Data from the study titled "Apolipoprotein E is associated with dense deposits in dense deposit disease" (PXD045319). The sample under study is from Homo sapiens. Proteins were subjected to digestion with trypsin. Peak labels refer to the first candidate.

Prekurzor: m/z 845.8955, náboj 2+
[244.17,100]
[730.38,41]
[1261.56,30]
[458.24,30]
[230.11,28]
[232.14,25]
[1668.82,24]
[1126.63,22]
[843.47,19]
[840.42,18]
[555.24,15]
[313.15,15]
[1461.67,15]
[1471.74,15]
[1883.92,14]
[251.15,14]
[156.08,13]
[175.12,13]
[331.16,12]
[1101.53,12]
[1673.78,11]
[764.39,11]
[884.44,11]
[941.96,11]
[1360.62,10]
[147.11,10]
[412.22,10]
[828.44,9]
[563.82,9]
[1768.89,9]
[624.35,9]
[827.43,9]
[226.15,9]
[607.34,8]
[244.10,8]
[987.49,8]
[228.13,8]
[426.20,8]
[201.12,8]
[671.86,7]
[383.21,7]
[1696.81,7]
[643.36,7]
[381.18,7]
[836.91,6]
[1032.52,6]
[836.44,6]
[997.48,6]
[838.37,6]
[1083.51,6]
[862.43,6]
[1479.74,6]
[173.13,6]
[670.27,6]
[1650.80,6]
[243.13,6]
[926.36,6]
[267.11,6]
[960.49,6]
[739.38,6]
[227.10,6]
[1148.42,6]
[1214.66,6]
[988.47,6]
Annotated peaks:
ion	m/z
y1	156.08
b2	230.11
y2-17	267.11
b3-18	313.15
b3	331.16
y3	383.21
b4-18	412.22
y6	624.35
y7	739.38
y8	840.42
y9	987.49
y10-18	1083.51
y10	1101.53
y11	1261.56
y12	1360.62
y13	1461.67
Best match: TQTVC[Carbamidomethyl]NFTDGALVQH, probability 99%
Formula: C71H111N21O25S
Theoretical neutral mass: 1689.7781 Da
Error: -1.0 ppm
Bond coverage: 10 of 14
Neutral mass: 1689.776 Da
Specificity: one end was not made by the enzyme
Order taken from the database: T1-Q2, G10-L12, V13-Q14